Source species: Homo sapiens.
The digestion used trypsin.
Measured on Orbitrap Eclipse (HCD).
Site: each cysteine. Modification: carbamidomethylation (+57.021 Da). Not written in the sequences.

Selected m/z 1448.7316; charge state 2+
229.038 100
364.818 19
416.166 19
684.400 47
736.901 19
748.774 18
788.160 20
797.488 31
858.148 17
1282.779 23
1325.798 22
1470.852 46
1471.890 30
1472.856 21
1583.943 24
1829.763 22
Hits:
- CFGAM[Oxidation]CSLDAAIISTLVSSVLPVELAR [0.60]
Assigned peaks:
229.038 100 ?
364.818 19 ?
416.166 19 ?
684.400 47 y6
736.901 19 ?
748.774 18 ?
788.160 20 ?
797.488 31 y7
858.148 17 ?
1282.779 23 y12
1325.798 22 ?
1470.852 46 y14
1471.890 30 ?
1472.856 21 ?
1583.943 24 y15
1829.763 22 ?